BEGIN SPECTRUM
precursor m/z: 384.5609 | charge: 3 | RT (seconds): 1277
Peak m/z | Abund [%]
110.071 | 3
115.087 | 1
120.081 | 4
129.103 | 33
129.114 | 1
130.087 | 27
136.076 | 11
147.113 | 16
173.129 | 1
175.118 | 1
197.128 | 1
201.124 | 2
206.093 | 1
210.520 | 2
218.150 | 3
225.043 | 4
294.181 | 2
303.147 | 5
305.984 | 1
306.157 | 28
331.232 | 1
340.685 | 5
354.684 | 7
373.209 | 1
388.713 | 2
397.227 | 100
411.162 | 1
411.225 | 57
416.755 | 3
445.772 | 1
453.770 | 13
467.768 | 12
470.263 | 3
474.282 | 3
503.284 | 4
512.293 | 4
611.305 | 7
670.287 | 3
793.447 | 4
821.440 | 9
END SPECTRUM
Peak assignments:
y1 147.113
y2 218.150
y3 331.232
y7^2+ 416.755
b4 611.305
b4^2+ 306.157
b5^2+ 354.684
b6 821.440
b6^2+ 411.225
b7^2+ 467.768
b8^2+ 503.284
y1-18 129.103
y1-17 130.087
y2-17 201.124
b2-17 303.147
a6 793.447
immonium H 110.071
immonium R 129.114
immonium Y 136.076
Possible sequences:
1. YRPH(cam)PLLAK: 70%
Precursor neutral mass: 1150.661 Da

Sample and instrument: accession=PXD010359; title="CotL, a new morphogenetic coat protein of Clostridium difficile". Species sampled: Clostridioides difficile 630. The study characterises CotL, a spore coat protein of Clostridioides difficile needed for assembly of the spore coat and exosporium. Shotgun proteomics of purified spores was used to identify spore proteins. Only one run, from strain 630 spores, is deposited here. Conditions of this sample: strain: 630; material: spores; extract: total spore proteins, urea 8 M. Proteolysis: trypsin. The peptide ions were fragmented by HCD; the mass spectrometer was Q Exactive HF.